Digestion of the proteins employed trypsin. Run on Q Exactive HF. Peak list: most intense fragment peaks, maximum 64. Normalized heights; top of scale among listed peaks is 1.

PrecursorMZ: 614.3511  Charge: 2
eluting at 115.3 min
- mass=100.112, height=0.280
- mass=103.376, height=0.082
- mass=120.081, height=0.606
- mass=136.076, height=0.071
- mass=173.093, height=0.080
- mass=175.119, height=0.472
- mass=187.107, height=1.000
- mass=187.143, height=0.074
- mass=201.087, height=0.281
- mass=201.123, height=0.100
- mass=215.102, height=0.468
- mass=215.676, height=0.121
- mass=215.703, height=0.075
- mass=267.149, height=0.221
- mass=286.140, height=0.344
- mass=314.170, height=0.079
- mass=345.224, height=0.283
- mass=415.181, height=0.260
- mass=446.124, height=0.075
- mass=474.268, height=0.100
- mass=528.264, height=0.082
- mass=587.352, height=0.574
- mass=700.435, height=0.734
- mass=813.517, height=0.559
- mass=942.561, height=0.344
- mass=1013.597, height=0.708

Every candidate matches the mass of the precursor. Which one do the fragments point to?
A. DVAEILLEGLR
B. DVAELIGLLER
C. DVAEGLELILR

Answer: A

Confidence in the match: 0.99
Peak assignments: a2 at 187.11, y6 at 700.44, y9 at 1013.60, y5 at 587.35, y7 at 813.52, y1 at 175.12, b2 at 215.10, b3 at 286.14, y8 at 942.56, y3 at 345.22, int(AE) at 201.09, b4 at 415.18, y4 at 474.27, b5 at 528.26, int(AE-CO) at 173.09, int(AEI) at 314.17